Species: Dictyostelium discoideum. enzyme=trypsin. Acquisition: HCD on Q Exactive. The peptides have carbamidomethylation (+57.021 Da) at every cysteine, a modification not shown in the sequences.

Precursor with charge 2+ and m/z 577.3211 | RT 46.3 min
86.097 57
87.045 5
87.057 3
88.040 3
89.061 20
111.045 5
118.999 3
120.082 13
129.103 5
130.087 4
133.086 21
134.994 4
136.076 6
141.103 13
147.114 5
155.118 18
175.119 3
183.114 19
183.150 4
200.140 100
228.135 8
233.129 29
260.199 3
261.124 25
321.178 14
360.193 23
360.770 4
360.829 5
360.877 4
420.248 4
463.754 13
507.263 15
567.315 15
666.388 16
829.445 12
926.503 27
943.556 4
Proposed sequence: NIPYVFVSSK (almost certain, 99%)
Chemical formula: C55H84N12O15; Theoretical neutral mass: 1152.6179 Da; Precursor mass error: +8.4 ppm; Intensity explained: 74%; Bond coverage: 7 of 9; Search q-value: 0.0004; Protein's organism: Dictyostelium discoideum; Order taken from the database: N1-I2
Matched peaks: {"86.097": "Imm-L/I", "87.057": "a(1)", "120.082": "Imm-F", "129.103": "y(1)-H2O", "130.087": "y(1)-NH3", "136.076": "Imm-Y", "147.114": "y(1)", "200.140": "a(2)", "228.135": "b(2)", "233.129": "internal PY-CO", "261.124": "internal PY", "321.178": "y(3)", "360.193": "internal PYV", "420.248": "y(4)", "463.754": "y(8) 2+", "507.263": "internal PYVF", "567.315": "y(5)", "666.388": "y(6)", "829.445": "y(7)", "926.503": "y(8)"}